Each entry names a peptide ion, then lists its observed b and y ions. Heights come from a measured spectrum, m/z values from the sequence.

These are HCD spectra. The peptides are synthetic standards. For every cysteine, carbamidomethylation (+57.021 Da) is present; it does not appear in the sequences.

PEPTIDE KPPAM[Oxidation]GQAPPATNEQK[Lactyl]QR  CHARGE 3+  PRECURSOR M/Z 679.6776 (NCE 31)
152.092	48	y2++
175.119	411	y1
226.155	117	b2
252.150	33	y3++
271.144	32	b5++
303.178	247	y2
323.208	68	b3
363.684	111	b7++
394.245	56	b4
399.202	76	b8++
437.723	33	y6++
447.729	375	b9++
496.255	47	b10++
503.294	266	y3
523.765	103	y8++
531.774	129	b11++
541.280	60	b5
572.291	24	y9++
582.298	83	b12++
598.302	321	b6
620.818	832	y10++
631.352	269	y4
703.840	46	b14++
726.360	303	b7
760.395	206	y5
797.397	999	b8
874.438	353	y6
975.485	256	y7
1046.522	141	y8
1062.540	39	b11
1143.575	651	y9

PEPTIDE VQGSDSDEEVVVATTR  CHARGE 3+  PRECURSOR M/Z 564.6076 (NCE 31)
175.119	424	y1
189.111	3	y3++
228.134	88	b2
274.164	63	y5++
285.156	14	b3
372.188	7	b4
377.214	118	y3
448.251	497	y4
487.215	24	b5
547.320	999	y5
574.247	14	b6
646.388	389	y6
689.274	102	b7
732.844	11	y14++
745.457	134	y7
818.316	46	b8
874.499	25	y8
947.359	115	b9
1046.427	76	b10
1118.569	6	y10
1145.496	34	b11

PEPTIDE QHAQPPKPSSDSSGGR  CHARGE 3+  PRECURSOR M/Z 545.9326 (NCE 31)
175.119	73	y1
266.125	49	b2
281.640	14	b5++
289.162	13	y3
330.167	10	b6++
333.146	7	y7++
337.162	147	b3
376.194	49	y4
394.214	11	b7++
425.188	369	y9++
463.226	121	y5
465.220	88	b4
529.773	4	b10++
537.762	208	y11++
562.273	18	b5
578.253	30	y6
586.289	999	y12++
587.286	124	b11++
650.318	17	y13++
659.326	18	b6
665.285	173	y7
685.837	95	y14++
752.317	162	y8
754.366	12	y15++
849.370	554	y9
977.465	46	y10
1074.517	32	y11
1171.570	62	y12

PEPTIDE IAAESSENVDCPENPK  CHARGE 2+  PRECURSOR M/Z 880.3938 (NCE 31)
147.113	97	y1
185.128	999	b2
244.166	581	y2
256.166	503	b3
358.208	243	y3
385.208	187	b4
472.240	38	b5
487.251	40	y4
536.740	2	y9++
559.272	27	b6
584.304	766	y5
688.315	43	b7
744.334	574	y6
752.815	3	y13++
788.333	32	y14++
802.358	34	b8
859.361	714	y7
901.426	71	b9
958.430	287	y8
1016.453	45	b10
1072.473	423	y9
1201.515	245	y10
1288.547	424	y11
1375.579	424	y12
1504.622	47	y13
1516.622	3	b14
1575.659	108	y14
1646.696	33	y15

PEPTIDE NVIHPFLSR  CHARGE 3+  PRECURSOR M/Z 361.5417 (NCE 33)
175.119	257	y1
214.119	40	b2
262.151	242	y2
310.182	103	y5++
375.235	187	y3
378.711	75	y6++
435.253	14	y7++
522.303	198	y4
619.356	999	y5
756.415	24	y6

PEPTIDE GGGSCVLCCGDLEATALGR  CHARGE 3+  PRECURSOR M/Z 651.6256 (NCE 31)
115.050	32	b2
172.072	90	b3
175.119	417	y1
232.140	116	y2
259.104	20	b4
259.158	66	y5++
345.224	275	y3
415.740	60	y8++
416.262	366	y4
419.134	46	b5
473.254	115	y9++
517.309	481	y5
518.203	56	b6
581.780	16	y11++
588.346	999	y6
631.287	149	b7
661.795	10	y12++
717.389	355	y7
718.337	67	y13++
791.317	13	b8
830.473	118	y8
945.500	80	y9
951.348	113	b9
1002.521	56	y10
1123.396	141	b11
1436.560	6	b14

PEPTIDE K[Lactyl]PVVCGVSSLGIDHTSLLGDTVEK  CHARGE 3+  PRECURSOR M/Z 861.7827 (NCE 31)
147.113	483	y1
188.116	4	y3++
276.155	321	y2
298.176	330	b2
375.224	76	y3
397.245	999	b3
476.271	300	y4
496.313	314	b4
591.298	252	y5
600.317	46	y11++
648.320	301	y6
657.830	35	y12++
713.365	96	b6
742.883	71	y14++
761.404	197	y7
799.425	133	y15++
811.914	27	b15++
874.488	46	y8
886.457	212	y17++
899.466	8	b8
911.972	24	b17++
935.991	24	y18++
961.520	144	y9
964.502	25	y19++
986.498	17	b9
997.025	60	b19++
1062.568	338	y10
1143.586	25	y22++
1199.627	61	y11
1314.654	83	y12
1427.738	23	y13
1484.759	62	y14
1597.843	23	y15
1684.875	12	y16
1771.907	12	y17
1927.997	8	y19

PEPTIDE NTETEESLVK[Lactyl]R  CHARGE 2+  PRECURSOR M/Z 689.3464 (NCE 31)
175.119	999	y1
216.098	854	b2
345.140	199	b3
375.235	561	y2
446.188	207	b4
474.303	386	y3
517.280	23	y8++
575.231	21	b5
581.801	27	y9++
587.388	305	y4
602.291	8	b10++
632.325	151	y10++
674.420	808	y5
791.305	32	b7
803.462	762	y6
932.505	685	y7
1033.552	983	y8
1162.595	508	y9
1203.574	14	b10
1263.643	21	y10

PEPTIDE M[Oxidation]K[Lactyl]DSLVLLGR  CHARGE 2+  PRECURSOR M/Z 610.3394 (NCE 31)
175.119	999	y1
232.140	482	y2
345.224	259	y3
348.159	284	b2
381.689	34	b6++
438.231	69	b7++
458.309	322	y4
463.186	131	b3
536.822	90	y9++
557.377	225	y5
663.302	16	b5
670.461	249	y6
757.493	432	y7
872.520	608	y8
988.538	43	b8
1072.636	49	y9